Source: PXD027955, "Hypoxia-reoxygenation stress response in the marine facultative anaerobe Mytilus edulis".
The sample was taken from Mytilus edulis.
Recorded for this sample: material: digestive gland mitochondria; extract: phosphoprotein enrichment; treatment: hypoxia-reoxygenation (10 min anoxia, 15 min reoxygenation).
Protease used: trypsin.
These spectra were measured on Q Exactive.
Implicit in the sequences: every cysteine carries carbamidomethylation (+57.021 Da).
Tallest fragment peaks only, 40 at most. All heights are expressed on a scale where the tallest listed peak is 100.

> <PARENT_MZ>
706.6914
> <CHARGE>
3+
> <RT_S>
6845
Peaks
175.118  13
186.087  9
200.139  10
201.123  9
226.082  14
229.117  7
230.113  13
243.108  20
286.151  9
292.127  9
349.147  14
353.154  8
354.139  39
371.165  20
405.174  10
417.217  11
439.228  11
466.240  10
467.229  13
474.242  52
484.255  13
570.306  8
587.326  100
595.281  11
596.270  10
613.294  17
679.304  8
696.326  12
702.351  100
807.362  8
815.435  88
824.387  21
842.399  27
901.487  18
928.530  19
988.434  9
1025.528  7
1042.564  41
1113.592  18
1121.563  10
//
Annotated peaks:
* 587.326 = y5
* 702.351 = y6
* 815.435 = y7
* 474.242 = y4
* 1042.564 = y9
* 354.139 = b3-NH3
* 842.399 = b7
* 824.387 = b7-H2O
* 371.165 = b3
* 243.108 = b2
* 928.530 = y8
* 1113.592 = y10
* 613.294 = b5
* 226.082 = b2-NH3
* 467.229 = b4-NH3
* 484.255 = b4
* 230.113 = internal TQ
* 175.118 = y1
* 696.326 = b6-H2O
* 595.281 = b5-H2O
* 417.217 = y3
* 596.270 = b5-NH3
* 466.240 = b4-H2O
* 292.127 = internal QY
* 186.087 = internal AN
* 286.151 = y2-NH3
* 988.434 = b8-NH3
* 201.123 = internal LD-CO
* 570.306 = y5-NH3
* 353.154 = b3-H2O
* 229.117 = internal LD
* 1025.528 = y9-NH3
Sequence: QNQIETQYANLLDLGNQR (99%)
Theoretical neutral mass: 2117.0501 Da
Bonds covered: 14 of 17
Protein match: SPTA (MEDL_68691, A0A8S3VPY6)
Protein's organism: Mytilus edulis
Residues the ladder does not order: Q1-N2, T6-Q7, N16-Q17